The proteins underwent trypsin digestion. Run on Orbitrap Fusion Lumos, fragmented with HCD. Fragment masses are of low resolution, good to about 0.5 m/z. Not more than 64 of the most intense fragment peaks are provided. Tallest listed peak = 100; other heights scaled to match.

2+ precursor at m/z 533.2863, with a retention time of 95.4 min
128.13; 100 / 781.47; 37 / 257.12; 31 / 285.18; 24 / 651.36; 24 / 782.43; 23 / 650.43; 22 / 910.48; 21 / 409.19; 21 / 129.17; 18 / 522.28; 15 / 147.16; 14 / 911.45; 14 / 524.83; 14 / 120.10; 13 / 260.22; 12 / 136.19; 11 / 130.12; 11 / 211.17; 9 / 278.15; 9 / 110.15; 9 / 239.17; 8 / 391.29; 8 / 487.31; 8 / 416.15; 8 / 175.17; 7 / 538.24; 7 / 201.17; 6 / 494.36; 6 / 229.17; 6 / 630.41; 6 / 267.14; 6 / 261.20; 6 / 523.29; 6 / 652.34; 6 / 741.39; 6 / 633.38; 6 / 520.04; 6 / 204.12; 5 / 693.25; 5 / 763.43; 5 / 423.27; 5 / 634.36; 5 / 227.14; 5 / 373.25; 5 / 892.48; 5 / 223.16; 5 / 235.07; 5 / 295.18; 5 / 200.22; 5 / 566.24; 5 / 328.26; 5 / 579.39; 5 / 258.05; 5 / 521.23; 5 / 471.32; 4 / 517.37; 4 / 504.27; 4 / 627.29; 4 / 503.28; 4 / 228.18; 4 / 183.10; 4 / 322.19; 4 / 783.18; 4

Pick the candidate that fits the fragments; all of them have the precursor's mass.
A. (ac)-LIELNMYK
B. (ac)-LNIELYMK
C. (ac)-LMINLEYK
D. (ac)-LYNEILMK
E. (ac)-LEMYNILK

The answer is E, (ac)-LEMYNILK. How many b and y ions does each candidate match? 3 for A, 3 for B, 3 for C, 6 for D and 12 for E.

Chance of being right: 0.85
Assigned peaks: 147.16: y1 +K, 260.22: y2 +L, 373.25: y3 +I, 487.31: y4 +N, 650.43: y5 +Y, 781.47: y6 +M, 391.29: y6++, 910.48: y7 +E, 285.18: b2 +(ac)-LE, 416.15: b3 +M, 579.39: b4 +Y, 693.25: b5 +N, 633.38: y5-NH3, 763.43: y6-H2O, 892.48: y7-H2O, 267.14: b2-H2O, 128.13: a1, 257.12: a2, 136.19: immonium Y, 782.43: y6 M+1, 911.45: y7 M+1